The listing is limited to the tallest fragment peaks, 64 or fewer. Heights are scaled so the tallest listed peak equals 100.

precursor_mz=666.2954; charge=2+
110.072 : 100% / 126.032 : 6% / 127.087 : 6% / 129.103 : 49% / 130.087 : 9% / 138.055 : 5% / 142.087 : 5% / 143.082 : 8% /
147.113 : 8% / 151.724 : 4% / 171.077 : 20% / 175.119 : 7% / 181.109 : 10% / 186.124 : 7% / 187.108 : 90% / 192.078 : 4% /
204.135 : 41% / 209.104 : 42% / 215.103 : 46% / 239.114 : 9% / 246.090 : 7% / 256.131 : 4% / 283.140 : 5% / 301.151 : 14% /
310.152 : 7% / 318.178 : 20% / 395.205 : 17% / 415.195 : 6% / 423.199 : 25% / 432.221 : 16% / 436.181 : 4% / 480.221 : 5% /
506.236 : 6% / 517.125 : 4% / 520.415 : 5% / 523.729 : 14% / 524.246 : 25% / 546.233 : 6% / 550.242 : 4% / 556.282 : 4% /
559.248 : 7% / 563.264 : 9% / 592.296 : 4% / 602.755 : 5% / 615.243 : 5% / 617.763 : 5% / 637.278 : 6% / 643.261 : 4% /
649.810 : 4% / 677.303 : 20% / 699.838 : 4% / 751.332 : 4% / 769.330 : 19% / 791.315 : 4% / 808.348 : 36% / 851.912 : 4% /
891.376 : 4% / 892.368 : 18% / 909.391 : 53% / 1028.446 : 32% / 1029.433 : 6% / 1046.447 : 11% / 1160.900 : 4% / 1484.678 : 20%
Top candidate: DVAHTMNMNNGK (confident)
Molecular formula: C52H86N18O19S2 | Share of listed intensity explained: 84% | Bonds covered: 10 of 11 | Residues the ladder does not order: D1-V2
Labelled peaks: {"immonium H": 110.072, "y1-18": 129.103, "y1-17": 130.087, "y1": 147.113, "int(AH-28)": 181.109, "y2-18": 186.124, "a2": 187.108, "y2": 204.135, "int(AH)": 209.104, "b2": 215.103, "int(HT)": 239.114, "int(MN)": 246.090, "y3-17": 301.151, "int(AHT)": 310.152, "y3": 318.178, "a4": 395.205, "y4-17": 415.195, "b4": 423.199, "y4": 432.221, "b5-18": 506.236, "y9^2+": 523.729, "b5": 524.246, "y5-17": 546.233, "y10-18^2+": 550.242, "y10^2+": 559.248, "y5": 563.264, "b6-18": 637.278, "y6": 677.303, "b7": 769.330, "y7-17": 791.315, "y7": 808.348, "y8-18": 891.376, "y8-17": 892.368, "y8": 909.391, "y9-18": 1028.446, "y9-17": 1029.433, "y9": 1046.447}

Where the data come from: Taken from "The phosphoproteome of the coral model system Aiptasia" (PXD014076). The biological material was derived from Exaiptasia diaphana. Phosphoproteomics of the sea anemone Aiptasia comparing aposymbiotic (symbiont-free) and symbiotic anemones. Conditions of this sample: material: whole anemones; extract: TiO2 phosphopeptide enrichment after high pH fractionation. Proteins were proteolysed with trypsin. Fragment peaks have been charge-reduced to 1+ wherever their charge could be determined.